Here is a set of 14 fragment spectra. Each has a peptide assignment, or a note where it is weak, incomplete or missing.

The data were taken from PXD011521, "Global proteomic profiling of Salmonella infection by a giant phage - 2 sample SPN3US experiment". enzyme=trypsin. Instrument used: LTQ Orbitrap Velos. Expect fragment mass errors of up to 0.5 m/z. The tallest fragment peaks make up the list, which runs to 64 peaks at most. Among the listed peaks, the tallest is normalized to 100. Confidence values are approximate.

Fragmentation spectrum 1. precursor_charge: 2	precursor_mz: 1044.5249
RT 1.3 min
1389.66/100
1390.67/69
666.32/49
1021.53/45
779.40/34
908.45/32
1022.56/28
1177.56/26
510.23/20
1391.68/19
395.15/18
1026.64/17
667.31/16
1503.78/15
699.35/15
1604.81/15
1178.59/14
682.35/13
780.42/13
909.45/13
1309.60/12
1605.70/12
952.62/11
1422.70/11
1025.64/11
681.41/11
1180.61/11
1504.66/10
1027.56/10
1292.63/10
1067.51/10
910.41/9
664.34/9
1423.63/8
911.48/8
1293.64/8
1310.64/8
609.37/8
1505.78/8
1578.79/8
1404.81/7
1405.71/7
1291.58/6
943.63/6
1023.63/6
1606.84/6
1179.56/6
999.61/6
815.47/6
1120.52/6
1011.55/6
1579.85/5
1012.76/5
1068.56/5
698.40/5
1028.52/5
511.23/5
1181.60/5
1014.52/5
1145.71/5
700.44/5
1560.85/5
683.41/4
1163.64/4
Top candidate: LAGLETNPDGVLELGVDYGR, 0.99
Modified residues: none; Formula: C91H146N24O32; Share of listed intensity explained: 83%; Bond coverage: 14 of 19
Interpreted peaks: 395.15 [y3] | 510.23 [y4] | 511.23 [y4 13C] | 609.37 [y5] | 666.32 [y6] | 667.31 [y6 13C] | 681.41 [b7-H2O] | 682.35 [b7-NH3] | 683.41 [b7-NH3 13C] | 699.35 [b7] | 700.44 [b7 13C] | 779.40 [y7] | 780.42 [y7 13C] | 908.45 [y8] | 909.45 [y8 13C] | 911.48 [b9] | 943.63 [y18-H2O++] | 952.62 [y18++] | 1021.53 [y9] | 1022.56 [y9 13C] | 1067.51 [b11] | 1068.56 [b11 13C] | 1120.52 [y10] | 1163.64 [b12-NH3] | 1177.56 [y11] | 1178.59 [y11 13C] | 1180.61 [b12] | 1181.60 [b12 13C] | 1291.58 [b13-H2O] | 1292.63 [y12] | 1293.64 [y12 13C] | 1309.60 [b13] | 1310.64 [b13 13C] | 1389.66 [y13] | 1390.67 [y13 13C] | 1404.81 [b14-H2O] | 1422.70 [b14] | 1423.63 [b14 13C] | 1503.78 [y14] | 1504.66 [y14 13C] | 1560.85 [b16-H2O] | 1578.79 [b16] | 1579.85 [b16 13C] | 1604.81 [y15] | 1605.70 [y15 13C]

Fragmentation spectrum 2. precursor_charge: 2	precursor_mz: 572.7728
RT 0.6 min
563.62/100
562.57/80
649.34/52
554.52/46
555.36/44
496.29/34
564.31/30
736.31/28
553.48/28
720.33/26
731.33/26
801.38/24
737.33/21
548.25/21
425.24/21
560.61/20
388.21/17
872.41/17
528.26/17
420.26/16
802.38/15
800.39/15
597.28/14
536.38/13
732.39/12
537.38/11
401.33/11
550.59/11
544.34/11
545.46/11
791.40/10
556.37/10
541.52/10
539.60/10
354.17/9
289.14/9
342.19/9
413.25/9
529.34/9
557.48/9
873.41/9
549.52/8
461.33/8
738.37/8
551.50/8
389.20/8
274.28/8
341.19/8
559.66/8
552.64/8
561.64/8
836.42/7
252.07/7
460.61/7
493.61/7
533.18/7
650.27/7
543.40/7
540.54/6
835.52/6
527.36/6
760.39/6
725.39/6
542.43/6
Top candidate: (-17.03)-QLEAATQSEGK, 0.99
Modified residues: cyclisation to pyroglutamate on the N-terminus; Formula: C47H77N13O20; Share of listed intensity explained: 30%; Bond coverage: 5 of 10
Interpreted peaks: 354.17 [b3] | 420.26 [y4] | 425.24 [b4] | 496.29 [b5] | 548.25 [y5] | 563.62 [precursor-H2O++] | 597.28 [b6] | 649.34 [y6] | 650.27 [y6 13C] | 720.33 [y7] | 725.39 [b7] | 791.40 [y8]

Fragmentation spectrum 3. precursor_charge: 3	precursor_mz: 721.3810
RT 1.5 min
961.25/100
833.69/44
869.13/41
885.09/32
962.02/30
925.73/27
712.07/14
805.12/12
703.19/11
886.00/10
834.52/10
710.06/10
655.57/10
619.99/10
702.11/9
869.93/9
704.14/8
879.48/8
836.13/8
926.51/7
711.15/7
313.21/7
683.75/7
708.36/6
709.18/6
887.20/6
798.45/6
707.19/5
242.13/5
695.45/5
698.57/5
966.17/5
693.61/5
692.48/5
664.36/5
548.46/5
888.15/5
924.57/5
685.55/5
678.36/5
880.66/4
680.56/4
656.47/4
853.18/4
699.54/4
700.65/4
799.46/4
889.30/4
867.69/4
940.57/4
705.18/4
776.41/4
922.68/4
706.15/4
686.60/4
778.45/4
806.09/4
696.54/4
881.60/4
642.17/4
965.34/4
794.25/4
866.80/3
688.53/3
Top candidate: IQALAGWIAGQIGADVNHATR, 0.90
Modified residues: none; Formula: C95H152N30O28; Share of listed intensity explained: 47%; Bond coverage: 9 of 20
Interpreted peaks: 242.13 [b2] | 313.21 [b3] | 619.99 [y12++] | 655.57 [y13++] | 703.19 [y14-H2O++ or y14-NH3++] | 712.07 [y14++] | 805.12 [y15++] | 833.69 [y16++] | 869.13 [y17++] | 924.57 [b9] | 925.73 [y18++] | 940.57 [y9] | 961.25 [y19++]

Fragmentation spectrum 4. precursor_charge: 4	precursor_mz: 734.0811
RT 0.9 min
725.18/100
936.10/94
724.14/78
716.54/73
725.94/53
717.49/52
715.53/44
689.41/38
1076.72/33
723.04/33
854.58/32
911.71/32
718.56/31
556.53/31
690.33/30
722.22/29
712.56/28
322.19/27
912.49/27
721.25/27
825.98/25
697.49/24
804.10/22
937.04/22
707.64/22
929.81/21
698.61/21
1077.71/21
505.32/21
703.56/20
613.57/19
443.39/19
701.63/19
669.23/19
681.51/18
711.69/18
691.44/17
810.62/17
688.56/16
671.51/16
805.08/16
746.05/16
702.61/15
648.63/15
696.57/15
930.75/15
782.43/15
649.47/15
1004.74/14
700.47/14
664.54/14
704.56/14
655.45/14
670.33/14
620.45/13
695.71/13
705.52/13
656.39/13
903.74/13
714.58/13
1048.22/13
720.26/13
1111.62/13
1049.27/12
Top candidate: KGGSEWHGSWNTYFNAPEHKDEGATK, 0.99
Modified residues: none; Formula: C130H181N37O42; Share of listed intensity explained: 25%; Bond coverage: 11 of 25
Interpreted peaks: 505.32 [y5] | 556.53 [y10++ or b10++] | 620.45 [y6] | 722.22 [y13++] | 746.05 [b13++] | 782.43 [b7] | 804.10 [y14++] | 825.98 [y21+++] | 854.58 [y15++] | 911.71 [y16++ or b16++] | 936.10 [y25+++] | 1004.74 [y17++] | 1048.22 [y18++] | 1076.72 [y19++] | 1111.62 [y10]

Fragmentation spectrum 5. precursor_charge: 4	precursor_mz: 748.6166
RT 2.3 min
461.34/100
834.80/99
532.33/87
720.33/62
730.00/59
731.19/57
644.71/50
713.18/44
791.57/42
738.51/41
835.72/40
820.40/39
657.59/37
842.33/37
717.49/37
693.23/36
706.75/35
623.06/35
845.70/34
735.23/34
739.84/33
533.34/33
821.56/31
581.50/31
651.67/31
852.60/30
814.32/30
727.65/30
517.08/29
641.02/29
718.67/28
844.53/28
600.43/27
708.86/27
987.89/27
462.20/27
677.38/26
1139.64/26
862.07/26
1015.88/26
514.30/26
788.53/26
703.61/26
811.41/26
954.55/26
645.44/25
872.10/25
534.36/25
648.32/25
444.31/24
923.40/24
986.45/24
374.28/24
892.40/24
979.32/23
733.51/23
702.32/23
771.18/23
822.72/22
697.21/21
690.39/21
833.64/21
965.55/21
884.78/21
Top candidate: DAFSLWLNQNVQAAEQLAEM(+15.99)AIASAQR, 0.90
Modified residues: oxidation on M20; Formula: C129H203N37O43S; Share of listed intensity explained: 27%; Bond coverage: 10 of 26
Interpreted peaks: 374.28 [y3] | 444.31 [y4-NH3] | 461.34 [y4] | 462.20 [y4 13C] | 514.30 [y5-H2O] | 532.33 [y5] | 533.34 [y5 13C] | 645.44 [y6] | 702.32 [b6-H2O] | 717.49 [y13++] | 720.33 [b6] | 788.53 [y15++] | 833.64 [b7] | 844.53 [b15++] | 852.60 [y16++]

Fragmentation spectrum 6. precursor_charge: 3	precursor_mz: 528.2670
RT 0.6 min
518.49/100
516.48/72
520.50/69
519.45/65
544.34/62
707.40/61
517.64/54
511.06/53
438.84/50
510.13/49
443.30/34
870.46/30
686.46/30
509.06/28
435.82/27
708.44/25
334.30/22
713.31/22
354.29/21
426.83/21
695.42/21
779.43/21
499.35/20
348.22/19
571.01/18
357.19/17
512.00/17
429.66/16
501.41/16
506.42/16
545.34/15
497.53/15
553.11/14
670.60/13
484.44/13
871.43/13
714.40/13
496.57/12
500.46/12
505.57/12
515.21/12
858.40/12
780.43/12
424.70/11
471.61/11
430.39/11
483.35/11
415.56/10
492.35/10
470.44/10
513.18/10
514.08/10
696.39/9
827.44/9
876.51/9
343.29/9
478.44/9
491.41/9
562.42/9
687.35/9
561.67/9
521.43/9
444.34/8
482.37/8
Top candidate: EHHIPVYYTAQPK, 0.99
Modified residues: none; Formula: C74H107N19O20; Share of listed intensity explained: 37%; Bond coverage: 5 of 12
Interpreted peaks: 354.29 [y6++ or y3-H2O] | 357.19 [b6++] | 435.82 [y7++] | 438.84 [b7++] | 443.30 [y4] | 444.34 [y4 13C] | 520.50 [b8++] | 544.34 [y5] | 545.34 [y5 13C] | 571.01 [b9++] | 670.60 [b11++] | 695.42 [b6-H2O] | 696.39 [b6-H2O 13C] | 707.40 [y6] | 708.44 [y6 13C] | 713.31 [b6] | 714.40 [b6 13C] | 870.46 [y7] | 871.43 [y7 13C] | 876.51 [b7]

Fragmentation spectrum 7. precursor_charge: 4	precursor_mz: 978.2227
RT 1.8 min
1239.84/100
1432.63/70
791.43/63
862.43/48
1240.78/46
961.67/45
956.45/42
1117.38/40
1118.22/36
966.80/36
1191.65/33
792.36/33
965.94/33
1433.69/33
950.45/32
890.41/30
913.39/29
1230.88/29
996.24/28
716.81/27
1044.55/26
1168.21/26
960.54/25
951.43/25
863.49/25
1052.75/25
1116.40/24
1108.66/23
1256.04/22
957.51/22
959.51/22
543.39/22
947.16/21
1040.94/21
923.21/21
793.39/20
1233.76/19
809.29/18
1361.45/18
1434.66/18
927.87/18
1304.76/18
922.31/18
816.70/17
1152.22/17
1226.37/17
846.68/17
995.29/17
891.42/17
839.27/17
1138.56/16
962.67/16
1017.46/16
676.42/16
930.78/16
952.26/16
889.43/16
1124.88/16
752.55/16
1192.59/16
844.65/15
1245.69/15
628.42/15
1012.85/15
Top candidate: VIC(+57.02)GITADTIM(+15.99)LQPFPEYNAAQVDEAALADTEWLK, 0.80
Interpreted peaks: 543.39 [b5] | 676.42 [y5] | 791.43 [y6] | 792.36 [y6 13C] | 862.43 [y7] | 863.49 [y7 13C] | 923.21 [y17++] | 1044.55 [b10] | 1117.38 [y20++ or b20-H2O++] | 1239.84 [y22++] | 1304.76 [b12] | 1432.63 [b13 or b26++]

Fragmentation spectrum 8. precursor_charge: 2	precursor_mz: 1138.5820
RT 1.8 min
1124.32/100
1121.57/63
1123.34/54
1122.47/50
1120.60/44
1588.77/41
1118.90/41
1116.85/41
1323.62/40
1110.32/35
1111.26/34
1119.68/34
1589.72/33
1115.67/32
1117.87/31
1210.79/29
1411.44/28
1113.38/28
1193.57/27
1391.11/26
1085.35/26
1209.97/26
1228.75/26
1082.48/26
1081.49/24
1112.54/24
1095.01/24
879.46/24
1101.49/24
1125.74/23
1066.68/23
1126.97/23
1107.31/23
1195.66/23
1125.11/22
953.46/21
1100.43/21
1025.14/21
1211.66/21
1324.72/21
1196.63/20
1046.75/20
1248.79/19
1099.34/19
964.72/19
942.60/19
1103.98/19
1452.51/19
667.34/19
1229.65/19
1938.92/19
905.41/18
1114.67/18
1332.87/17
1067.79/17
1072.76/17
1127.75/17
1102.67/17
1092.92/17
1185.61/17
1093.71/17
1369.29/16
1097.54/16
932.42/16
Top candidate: ALNYLIHQLESDIVTIDYR, 0.90
Modified residues: none; Formula: C103H162N26O32; Share of listed intensity explained: 25%; Bond coverage: 8 of 18
Interpreted peaks: 667.34 [y5] | 879.46 [y7] | 953.46 [b8] | 1046.75 [y17++] | 1066.68 [b9] | 1067.79 [b9 13C] | 1081.49 [y9] | 1193.57 [y10-NH3] | 1195.66 [b10] | 1196.63 [b10 13C] | 1210.79 [y10] | 1211.66 [y10 13C] | 1323.62 [y11] | 1324.72 [y11 13C] | 1588.77 [y13] | 1589.72 [y13 13C] | 1938.92 [b17]

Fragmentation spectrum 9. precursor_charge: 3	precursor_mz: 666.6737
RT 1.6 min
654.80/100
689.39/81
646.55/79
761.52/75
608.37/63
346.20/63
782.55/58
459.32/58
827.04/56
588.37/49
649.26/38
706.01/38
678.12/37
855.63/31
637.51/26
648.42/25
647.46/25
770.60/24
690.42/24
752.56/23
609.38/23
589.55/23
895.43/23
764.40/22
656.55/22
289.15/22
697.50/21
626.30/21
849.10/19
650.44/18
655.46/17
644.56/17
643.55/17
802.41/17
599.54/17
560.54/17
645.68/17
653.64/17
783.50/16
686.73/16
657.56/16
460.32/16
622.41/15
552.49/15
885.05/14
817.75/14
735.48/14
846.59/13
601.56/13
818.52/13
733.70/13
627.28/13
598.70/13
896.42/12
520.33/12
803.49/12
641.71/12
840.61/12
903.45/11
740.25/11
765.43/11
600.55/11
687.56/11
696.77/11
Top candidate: EGDPNIGVIAETLTELGNR, 0.65; or EGDPNLGVIAETLTELGNR, 0.35
Interpreted peaks (best match): 289.15 [y2] | 346.20 [y3] | 459.32 [y4] | 460.32 [y4 13C] | 552.49 [y10++] | 588.37 [y5] | 589.55 [y5 13C] | 626.30 [b6] | 646.55 [b13-H2O++] | 655.46 [b13++] | 689.39 [y6] | 690.42 [y6 13C] | 706.01 [b14++] | 761.52 [b15-H2O++] | 764.40 [b8-H2O] | 765.43 [b8-H2O 13C] | 770.60 [b15++] | 782.55 [b8] | 783.50 [b8 13C] | 802.41 [y7] | 827.04 [b16++] | 849.10 [y16++] | 855.63 [b17++] | 895.43 [b9] | 896.42 [b9 13C] | 903.45 [y8 or b18-H2O++]

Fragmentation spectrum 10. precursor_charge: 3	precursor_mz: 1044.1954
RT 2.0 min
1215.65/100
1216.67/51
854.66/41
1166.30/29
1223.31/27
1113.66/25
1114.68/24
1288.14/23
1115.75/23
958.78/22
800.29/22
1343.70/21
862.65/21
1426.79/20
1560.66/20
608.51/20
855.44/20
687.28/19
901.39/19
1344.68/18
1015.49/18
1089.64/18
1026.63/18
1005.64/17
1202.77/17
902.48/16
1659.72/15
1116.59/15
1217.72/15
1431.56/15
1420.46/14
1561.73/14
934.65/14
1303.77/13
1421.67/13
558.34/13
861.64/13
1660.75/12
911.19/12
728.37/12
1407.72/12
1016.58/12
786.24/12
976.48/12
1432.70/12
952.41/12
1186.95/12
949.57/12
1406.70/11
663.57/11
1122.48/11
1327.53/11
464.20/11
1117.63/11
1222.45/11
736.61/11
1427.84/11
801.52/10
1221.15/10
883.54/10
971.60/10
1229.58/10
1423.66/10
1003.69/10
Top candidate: TDVELELTC(+57.02)EQLEVQQPIADELLGLFK, 0.90
Modified residues: carbamidomethylation on C9; Formula: C138H224N32O48S; Share of listed intensity explained: 45%; Bond coverage: 12 of 26
Interpreted peaks: 464.20 [y4] | 558.34 [b5] | 608.51 [y11++] | 687.28 [b6] | 736.61 [y13++] | 786.24 [y14++] | 800.29 [b7] | 901.39 [b8] | 949.57 [b16-H2O++] | 1005.64 [y9] | 1026.63 [y18-H2O++] | 1166.30 [y20++] | 1215.65 [y11] | 1216.67 [y11 13C] | 1221.15 [b21++] | 1222.45 [y21++] | 1343.70 [y12] | 1344.68 [y12 13C] | 1431.56 [b12] | 1432.70 [b12 13C] | 1560.66 [b13] | 1561.73 [b13 13C] | 1659.72 [b14] | 1660.75 [b14 13C]

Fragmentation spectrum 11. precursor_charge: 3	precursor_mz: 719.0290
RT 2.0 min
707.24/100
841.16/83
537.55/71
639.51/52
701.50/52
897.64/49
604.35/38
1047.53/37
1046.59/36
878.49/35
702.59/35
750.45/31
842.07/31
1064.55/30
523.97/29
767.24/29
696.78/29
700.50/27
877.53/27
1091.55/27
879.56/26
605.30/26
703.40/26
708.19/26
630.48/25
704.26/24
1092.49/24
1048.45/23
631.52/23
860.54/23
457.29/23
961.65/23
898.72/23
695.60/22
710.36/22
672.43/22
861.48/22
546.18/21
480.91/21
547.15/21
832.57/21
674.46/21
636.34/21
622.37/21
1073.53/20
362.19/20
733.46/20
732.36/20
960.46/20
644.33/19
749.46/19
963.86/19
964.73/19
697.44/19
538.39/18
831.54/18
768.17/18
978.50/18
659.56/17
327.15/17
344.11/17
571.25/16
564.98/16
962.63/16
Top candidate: QATTYALQTLWQQFLQNT, 0.98
Modified residues: none; Formula: C98H147N25O30; Share of listed intensity explained: 44%; Bond coverage: 11 of 17
Interpreted peaks: 362.19 [y3] | 457.29 [y4-H2O] | 480.91 [b9-H2O++] | 537.55 [b10-H2O++] | 604.35 [y5-H2O] | 622.37 [y5] | 630.48 [b11-H2O++] | 636.34 [b6] | 639.51 [b11++] | 732.36 [b7-NH3 or y6-H2O] | 749.46 [b7] | 750.45 [y6] | 841.16 [b14++] | 877.53 [b8] | 878.49 [y7] | 897.64 [b15++] | 961.65 [b16++] | 978.50 [b9] | 1046.59 [y8-H2O] | 1047.53 [y8-NH3] | 1048.45 [y8-NH3 13C] | 1064.55 [y8] | 1091.55 [b10] | 1092.49 [b10 13C]

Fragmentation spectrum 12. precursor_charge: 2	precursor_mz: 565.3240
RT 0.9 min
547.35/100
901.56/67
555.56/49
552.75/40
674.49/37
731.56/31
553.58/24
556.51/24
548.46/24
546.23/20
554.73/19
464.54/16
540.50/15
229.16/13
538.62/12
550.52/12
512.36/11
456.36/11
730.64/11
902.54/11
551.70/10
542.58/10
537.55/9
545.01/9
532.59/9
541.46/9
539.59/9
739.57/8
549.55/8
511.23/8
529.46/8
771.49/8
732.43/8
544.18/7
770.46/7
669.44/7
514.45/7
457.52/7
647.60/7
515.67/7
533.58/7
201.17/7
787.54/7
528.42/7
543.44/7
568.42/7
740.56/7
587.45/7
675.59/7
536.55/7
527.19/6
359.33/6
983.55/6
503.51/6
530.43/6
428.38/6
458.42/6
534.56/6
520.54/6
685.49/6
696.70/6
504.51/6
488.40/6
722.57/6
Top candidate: VEGGISEVLVK, 0.99
Modified residues: none; Formula: C50H88N12O17; Share of listed intensity explained: 22%; Bond coverage: 6 of 10
Interpreted peaks: 201.17 [a2] | 229.16 [b2] | 359.33 [y3] | 456.36 [b5] | 587.45 [y5] | 674.49 [y6] | 675.59 [y6 13C] | 770.46 [y7-NH3] | 771.49 [b8] | 787.54 [y7] | 901.56 [y9] | 902.54 [y9 13C] | 983.55 [b10]

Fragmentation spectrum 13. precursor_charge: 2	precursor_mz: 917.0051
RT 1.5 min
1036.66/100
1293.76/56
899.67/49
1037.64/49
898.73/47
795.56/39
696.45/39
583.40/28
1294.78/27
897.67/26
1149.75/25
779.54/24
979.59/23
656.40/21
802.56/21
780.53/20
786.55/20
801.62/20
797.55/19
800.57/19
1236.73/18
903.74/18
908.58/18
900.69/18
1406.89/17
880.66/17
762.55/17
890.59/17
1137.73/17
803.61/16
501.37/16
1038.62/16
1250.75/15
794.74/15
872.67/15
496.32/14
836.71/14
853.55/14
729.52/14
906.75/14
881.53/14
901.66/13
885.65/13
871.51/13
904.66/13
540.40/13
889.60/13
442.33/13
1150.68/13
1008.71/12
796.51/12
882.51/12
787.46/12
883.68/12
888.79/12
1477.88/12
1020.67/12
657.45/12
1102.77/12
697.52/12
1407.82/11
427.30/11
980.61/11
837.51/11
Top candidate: INQALGSIGALVLSDYAK, 0.99
Modified residues: none; Formula: C82H137N21O26; Share of listed intensity explained: 51%; Bond coverage: 11 of 17
Interpreted peaks: 427.30 [b4] | 496.32 [y4] | 540.40 [b5] | 583.40 [y5] | 656.40 [a7] | 696.45 [y6] | 697.52 [y6 13C] | 779.54 [b8-H2O] | 795.56 [y7] | 796.51 [y7 13C] | 797.55 [b8] | 890.59 [y8-H2O] | 979.59 [y9] | 980.61 [y9 13C] | 1020.67 [b11-H2O] | 1036.66 [y10] | 1037.64 [y10 13C] | 1137.73 [b12] | 1149.75 [y11] | 1150.68 [y11 13C] | 1236.73 [y12] | 1250.75 [b13] | 1293.76 [y13] | 1294.78 [y13 13C] | 1406.89 [y14] | 1407.82 [y14 13C] | 1477.88 [y15]

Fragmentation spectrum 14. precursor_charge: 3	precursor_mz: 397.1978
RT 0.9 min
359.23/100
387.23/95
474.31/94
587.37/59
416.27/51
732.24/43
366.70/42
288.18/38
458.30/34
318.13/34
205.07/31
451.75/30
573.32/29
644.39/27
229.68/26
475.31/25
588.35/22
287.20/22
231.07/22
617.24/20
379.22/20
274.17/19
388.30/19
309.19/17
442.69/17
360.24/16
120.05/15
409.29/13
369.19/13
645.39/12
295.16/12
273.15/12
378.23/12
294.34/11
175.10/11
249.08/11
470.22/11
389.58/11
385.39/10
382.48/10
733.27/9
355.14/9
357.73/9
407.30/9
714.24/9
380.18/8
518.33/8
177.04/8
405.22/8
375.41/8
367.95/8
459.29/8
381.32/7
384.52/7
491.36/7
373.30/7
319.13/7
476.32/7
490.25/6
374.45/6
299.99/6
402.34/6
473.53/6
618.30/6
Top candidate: ENEPFDVALR, 0.99
Modified residues: none; Formula: C52H80N14O18; Share of listed intensity explained: 46%; Bond coverage: 7 of 9
Interpreted peaks: 120.05 [F immonium] | 175.10 [y1] | 229.68 [y4++] | 287.20 [y5++] | 288.18 [y2] | 309.19 [b5++] | 355.14 [b3-H2O] | 357.73 [b6-H2O++] | 359.23 [y3] | 360.24 [y3 13C] | 366.70 [b6++] | 407.30 [b7-H2O++] | 409.29 [y7++] | 416.27 [b7++] | 442.69 [b8-H2O++] | 451.75 [b8++] | 458.30 [y4] | 459.29 [y4 13C] | 470.22 [b4] | 573.32 [y5] | 617.24 [b5] | 618.30 [b5 13C] | 714.24 [b6-H2O] | 732.24 [b6] | 733.27 [b6 13C]